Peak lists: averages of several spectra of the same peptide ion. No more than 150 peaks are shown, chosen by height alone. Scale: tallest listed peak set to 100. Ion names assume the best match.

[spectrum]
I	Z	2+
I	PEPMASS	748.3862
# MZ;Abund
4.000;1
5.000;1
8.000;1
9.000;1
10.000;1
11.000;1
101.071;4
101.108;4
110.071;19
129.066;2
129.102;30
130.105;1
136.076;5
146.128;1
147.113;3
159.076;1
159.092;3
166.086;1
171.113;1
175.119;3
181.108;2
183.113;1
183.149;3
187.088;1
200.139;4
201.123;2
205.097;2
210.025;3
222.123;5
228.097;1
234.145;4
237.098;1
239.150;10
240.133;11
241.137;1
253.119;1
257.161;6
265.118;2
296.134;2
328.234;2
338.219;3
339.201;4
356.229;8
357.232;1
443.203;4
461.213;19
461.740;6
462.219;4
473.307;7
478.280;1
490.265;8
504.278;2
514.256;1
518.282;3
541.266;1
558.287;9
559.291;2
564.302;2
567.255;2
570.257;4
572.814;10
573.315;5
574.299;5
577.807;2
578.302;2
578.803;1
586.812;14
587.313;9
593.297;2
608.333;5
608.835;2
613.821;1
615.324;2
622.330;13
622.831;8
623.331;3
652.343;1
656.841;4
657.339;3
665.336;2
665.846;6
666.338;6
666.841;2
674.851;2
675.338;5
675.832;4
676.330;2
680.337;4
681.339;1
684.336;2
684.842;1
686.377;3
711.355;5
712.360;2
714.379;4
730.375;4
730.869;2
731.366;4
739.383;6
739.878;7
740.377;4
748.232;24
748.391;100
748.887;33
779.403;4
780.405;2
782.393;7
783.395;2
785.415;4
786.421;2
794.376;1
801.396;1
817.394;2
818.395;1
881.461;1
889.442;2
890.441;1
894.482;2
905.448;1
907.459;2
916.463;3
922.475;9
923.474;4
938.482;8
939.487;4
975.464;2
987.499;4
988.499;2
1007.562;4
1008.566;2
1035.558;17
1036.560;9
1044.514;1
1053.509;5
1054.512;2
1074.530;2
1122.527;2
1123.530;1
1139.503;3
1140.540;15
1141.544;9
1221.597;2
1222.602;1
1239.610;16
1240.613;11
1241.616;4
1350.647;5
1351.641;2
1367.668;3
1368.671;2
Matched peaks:
166.086	y1 +F
253.119	y2 +S
461.213	y4 +HA
574.299	y5 +I
711.355	y6 +H
782.393	y7 +A
881.461	y8 +V
938.482	y9 +G
1053.509	y10 +D
1140.540	y11 +S
1239.610	y12 +V
1367.668	y13 +Q
684.336	y13²⁺
257.161	b2 +KQ
356.229	b3 +V
558.287	b5 +SD
714.379	b7 +GV
785.415	b8 +A
922.475	b9 +H
461.740	b9²⁺
1035.558	b10 +I
518.282	b10²⁺
586.812	b11²⁺ +H
622.330	b12²⁺ +A
665.846	b13²⁺ +S
443.203	y4-H2O
1122.527	y11-H2O
1221.597	y12-H2O
1350.647	y13-NH3
675.338	y13-H2O²⁺
239.150	b2-H2O
240.133	b2-NH3
338.219	b3-H2O
339.201	b3-NH3
541.266	b5-NH3
905.448	b9-NH3
577.807	b11-H2O²⁺
578.302	b11-NH3²⁺
613.821	b12-NH3²⁺
656.841	b13-H2O²⁺
101.108	a1
328.234	a3
686.377	a7
894.482	a9
1007.562	a10
739.383	prec-H2O²⁺
739.878	prec-NH3²⁺
748.391	prec²⁺
159.076	internal AS
171.113	internal VA
296.134	internal HAS
101.071	Imm-Q
110.071	Imm-H
241.137	b2-NH3 13C
357.232	b3 13C
462.219	y4 13C
559.291	b5 13C
578.803	b11-NH3²⁺ 13C
587.313	b11²⁺ 13C
622.831	b12²⁺ 13C
623.331	b12²⁺ 13C2
657.339	b13-H2O²⁺ 13C
666.338	b13²⁺ 13C
666.841	b13²⁺ 13C2
675.832	y13-H2O²⁺ 13C
676.330	y13-H2O²⁺ 13C2
684.842	y13²⁺ 13C
712.360	y6 13C
740.377	prec-NH3²⁺ 13C
748.887	prec²⁺ 13C
783.395	y7 13C
786.421	b8 13C
923.474	b9 13C
939.487	y9 13C
1008.566	a10 13C
1036.560	b10 13C
1054.512	y10 13C
1123.530	y11-H2O 13C
1141.544	y11 13C
1222.602	y12-H2O 13C
1240.613	y12 13C
1241.616	y12 13C2
1351.641	y13-NH3 13C
1368.671	y13 13C
Candidate: KQVSDGVAHIHASF
Chance of being right: 99%
Runners-up: none
Modified residues: none; Chemical formula: C66H102N20O20; Intensity explained: 72%; Protein: Small ribosomal subunit protein uS11 (rpsK, P0A7R9); Residues: 14-27; Order not fixed by the main ion series: none

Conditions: organism=Escherichia coli. Fragmentation was done with HCD.